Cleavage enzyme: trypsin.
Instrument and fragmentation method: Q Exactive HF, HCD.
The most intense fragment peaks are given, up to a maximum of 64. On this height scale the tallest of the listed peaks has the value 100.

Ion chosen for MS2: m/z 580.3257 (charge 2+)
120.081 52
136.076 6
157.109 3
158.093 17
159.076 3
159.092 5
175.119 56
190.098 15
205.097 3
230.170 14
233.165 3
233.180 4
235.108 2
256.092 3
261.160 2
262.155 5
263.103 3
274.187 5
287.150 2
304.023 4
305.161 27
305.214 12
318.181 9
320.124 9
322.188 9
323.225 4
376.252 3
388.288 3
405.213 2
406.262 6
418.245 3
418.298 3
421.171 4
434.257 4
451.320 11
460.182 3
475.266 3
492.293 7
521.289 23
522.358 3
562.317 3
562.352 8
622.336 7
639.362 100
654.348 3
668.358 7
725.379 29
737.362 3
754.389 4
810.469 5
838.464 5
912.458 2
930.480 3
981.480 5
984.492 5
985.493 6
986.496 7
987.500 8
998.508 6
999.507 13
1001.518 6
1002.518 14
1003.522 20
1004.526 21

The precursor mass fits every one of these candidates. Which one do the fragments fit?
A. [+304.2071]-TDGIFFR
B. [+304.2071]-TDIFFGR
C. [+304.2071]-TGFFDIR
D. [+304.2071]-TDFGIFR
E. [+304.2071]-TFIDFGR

[+304.2071]-TDFGIFR, listed as D.

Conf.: 99%
Fragment matches:
120.08	immonium F
157.11	y1-H2O
158.09	y1-NH3
175.12	y1
205.10	int. FG
233.17	int. IF-CO
235.11	int. DF-CO
261.16	int. IF
263.10	int. DF
305.16	y2-NH3
305.21	intact tag
318.18	int. FGI
320.12	int. DFG
322.19	y2
406.26	b1
418.25	y3-NH3
475.27	y4-NH3
492.29	y4
521.29	b2
622.34	y5-NH3
639.36	y5
668.36	b3
725.38	b4
737.36	y6-NH3
754.39	y6
810.47	a5
838.46	b5